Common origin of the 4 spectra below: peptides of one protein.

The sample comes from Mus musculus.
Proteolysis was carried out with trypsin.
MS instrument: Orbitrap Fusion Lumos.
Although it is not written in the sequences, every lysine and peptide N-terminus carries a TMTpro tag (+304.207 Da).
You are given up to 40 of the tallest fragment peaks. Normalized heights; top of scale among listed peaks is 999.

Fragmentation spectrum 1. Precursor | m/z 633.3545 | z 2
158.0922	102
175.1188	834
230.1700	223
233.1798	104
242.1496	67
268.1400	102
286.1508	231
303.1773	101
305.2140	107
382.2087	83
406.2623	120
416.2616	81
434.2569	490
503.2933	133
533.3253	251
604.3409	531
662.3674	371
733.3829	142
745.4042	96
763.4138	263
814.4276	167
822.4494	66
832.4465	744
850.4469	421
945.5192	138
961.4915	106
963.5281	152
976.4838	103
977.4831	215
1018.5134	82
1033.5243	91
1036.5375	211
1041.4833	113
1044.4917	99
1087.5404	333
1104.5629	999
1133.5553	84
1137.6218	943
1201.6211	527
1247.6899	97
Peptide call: EVETSLQR, 99%
Matched peaks:
158.0922 → y1-NH3
175.1188 → y1
242.1496 → LQ internal
286.1508 → y2-NH3
303.1773 → y2
305.2140 → intact tag
406.2623 → a1
416.2616 → y3
434.2569 → b1
503.2933 → y4
533.3253 → b2
604.3409 → y5
662.3674 → b3
733.3829 → y6
745.4042 → b4-H2O
763.4138 → b4
822.4494 → a5
832.4465 → y7
850.4469 → b5
945.5192 → b6-H2O
963.5281 → b6

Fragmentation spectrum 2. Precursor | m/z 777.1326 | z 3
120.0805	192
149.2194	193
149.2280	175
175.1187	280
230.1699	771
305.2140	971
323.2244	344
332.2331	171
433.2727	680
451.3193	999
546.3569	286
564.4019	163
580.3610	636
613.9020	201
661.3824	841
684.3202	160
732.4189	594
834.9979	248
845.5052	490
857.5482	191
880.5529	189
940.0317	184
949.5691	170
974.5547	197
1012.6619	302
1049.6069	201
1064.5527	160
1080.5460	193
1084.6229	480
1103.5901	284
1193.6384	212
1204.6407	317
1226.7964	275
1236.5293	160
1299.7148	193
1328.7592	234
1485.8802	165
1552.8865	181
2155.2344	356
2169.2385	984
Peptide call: QLDAIEETIKEK, 99%
Matched peaks:
305.2140 → intact tag
433.2727 → b1
451.3193 → y1
546.3569 → b2
580.3610 → y2
613.9020 → y5++
661.3824 → b3
732.4189 → b4
834.9979 → y9++
845.5052 → b5
940.0317 → b11++
974.5547 → b6
1012.6619 → y3
1103.5901 → b7
1204.6407 → b8
1226.7964 → y5
1299.7148 → b9-H2O

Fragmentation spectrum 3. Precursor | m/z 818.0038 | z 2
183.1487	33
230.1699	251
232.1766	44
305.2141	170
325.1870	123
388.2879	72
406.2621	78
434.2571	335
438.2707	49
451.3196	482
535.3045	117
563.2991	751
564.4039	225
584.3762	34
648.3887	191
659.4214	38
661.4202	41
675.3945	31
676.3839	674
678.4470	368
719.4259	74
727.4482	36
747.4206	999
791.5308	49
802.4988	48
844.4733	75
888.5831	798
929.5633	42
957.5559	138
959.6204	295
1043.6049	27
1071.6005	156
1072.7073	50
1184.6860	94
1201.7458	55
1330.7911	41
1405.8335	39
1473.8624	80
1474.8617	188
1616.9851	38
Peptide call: EEIAPINLK, 99%
Matched peaks:
305.2141 → intact tag
325.1870 → PIN internal
406.2621 → a1
434.2571 → b1
438.2707 → PINL internal
451.3196 → y1
535.3045 → a2
563.2991 → b2
564.4039 → y2
648.3887 → a3
661.4202 → y3-NH3
676.3839 → b3
678.4470 → y3
719.4259 → a4
747.4206 → b4
791.5308 → y4
844.4733 → b5
888.5831 → y5
929.5633 → a6
957.5559 → b6
959.6204 → y6
1043.6049 → a7
1071.6005 → b7
1072.7073 → y7
1184.6860 → b8
1201.7458 → y8

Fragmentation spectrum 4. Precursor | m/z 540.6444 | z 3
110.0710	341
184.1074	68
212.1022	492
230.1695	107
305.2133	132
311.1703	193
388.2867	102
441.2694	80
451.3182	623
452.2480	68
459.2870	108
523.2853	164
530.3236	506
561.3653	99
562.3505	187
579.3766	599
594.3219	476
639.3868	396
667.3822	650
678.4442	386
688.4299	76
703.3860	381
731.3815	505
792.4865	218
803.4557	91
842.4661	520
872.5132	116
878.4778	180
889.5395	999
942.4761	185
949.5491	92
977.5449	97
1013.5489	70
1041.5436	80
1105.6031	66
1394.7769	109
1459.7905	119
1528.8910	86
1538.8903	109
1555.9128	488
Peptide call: M[Oxidation]AAHPNVQK, 99%
Matched peaks:
110.0710 → immonium H
184.1074 → PN-CO internal
212.1022 → PN internal
305.2133 → intact tag
311.1703 → PNV internal
451.3182 → y1
452.2480 → b1
459.2870 → b2-CH4SO
523.2853 → b2
530.3236 → b3-CH4SO
561.3653 → y2-H2O
562.3505 → y2-NH3
579.3766 → y2
594.3219 → b3
667.3822 → b4-CH4SO
678.4442 → y3
703.3860 → a4
731.3815 → b4
792.4865 → y4
872.5132 → y5-NH3
878.4778 → b6-CH4SO
889.5395 → y5
942.4761 → b6
977.5449 → b7-CH4SO
1013.5489 → a7
1041.5436 → b7
1105.6031 → b8-CH4SO

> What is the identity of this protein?
Utrophin (Utrn, E9Q6R7).